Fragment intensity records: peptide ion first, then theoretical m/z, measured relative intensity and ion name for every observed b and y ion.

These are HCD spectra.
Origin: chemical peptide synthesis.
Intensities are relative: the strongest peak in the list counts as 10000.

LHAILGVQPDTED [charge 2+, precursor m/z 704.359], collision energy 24
134.045|93 "y1"
251.150|479 "b2"
263.087|656 "y2"
322.187|829 "b3"
352.726|100 "b7(2+)"
364.135|810 "y3"
416.756|95 "b8(2+)"
435.271|1399 "b4"
465.282|90 "b9(2+)"
479.162|135 "y4"
522.795|92 "b10(2+)"
548.355|1661 "b5"
573.319|875 "b11(2+)"
576.215|10000 "y5"
605.377|807 "b6"
637.841|398 "b12(2+)"
704.273|1768 "y6"
704.445|4668 "b7"
803.342|49 "y7"
832.504|9487 "b8"
860.363|276 "y8"
929.557|92 "b9"
973.447|373 "y9"
1044.584|677 "b10"
1086.531|30 "y10"
1145.631|728 "b11"
1157.568|68 "y11"

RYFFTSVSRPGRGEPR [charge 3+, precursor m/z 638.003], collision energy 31
175.119|983 "y1"
272.172|10000 "y2"
320.172|161 "b2"
384.709|180 "y7(2+)"
458.236|287 "y4"
572.799|1753 "b9(2+)"
621.325|148 "b10(2+)"
649.836|368 "b11(2+)"
649.850|368 "y12(2+)"
715.356|166 "b5"
727.886|563 "b12(2+)"
756.397|1890 "b13(2+)"
768.411|831 "y7"
796.918|450 "y14(2+)"
802.388|179 "b6"
820.918|4827 "b14(2+)"
869.445|450 "b15(2+)"
878.450|2021 "y15(2+)"

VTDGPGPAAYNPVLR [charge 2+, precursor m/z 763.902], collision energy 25
175.119|851 "y1"
201.123|598 "b2"
288.203|465 "y2"
316.150|208 "b3"
373.172|637 "b4"
470.225|269 "b5"
484.324|2379 "y4"
500.782|2053 "y9(2+)"
527.246|1030 "b6"
529.293|305 "y10(2+)"
577.819|10000 "y11(2+)"
598.367|1823 "y5"
606.330|5186 "y12(2+)"
663.844|2527 "y13(2+)"
695.336|624 "b8"
714.367|1768 "y14(2+)"
761.430|3809 "y6"
766.373|751 "b9"
832.468|3286 "y7"
903.505|837 "y8"
929.436|441 "b10"
1000.557|6465 "y9"
1043.479|489 "b11"
1057.579|2151 "y10"
1154.632|2321 "y11"
1211.653|833 "y12"
1239.600|108 "b13"
1326.680|1152 "y13"
1352.684|282 "b14"
1427.728|90 "y14"

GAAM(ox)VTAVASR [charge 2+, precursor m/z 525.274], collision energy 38
129.066|2301 "b2"
175.119|1595 "y1"
200.103|6040 "b3"
262.151|804 "y2"
302.674|31 "y6(2+)"
333.188|2196 "y3"
347.138|2103 "b4"
352.208|15 "y7(2+)"
425.726|166 "y8(2+)"
432.257|2098 "y4"
446.207|177 "b5"
503.294|3894 "y5"
547.254|51 "b6"
604.341|10000 "y6"
618.292|33 "b7"
703.410|5981 "y7"
850.445|374 "y8"
921.482|115 "y9"

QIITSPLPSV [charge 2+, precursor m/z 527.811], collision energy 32
118.086|1511 "y1"
205.118|2524 "y2"
242.150|1807 "b2"
302.171|10000 "y3"
355.234|1239 "b3"
543.314|1160 "b5"
640.366|925 "b6"
753.451|967 "b7"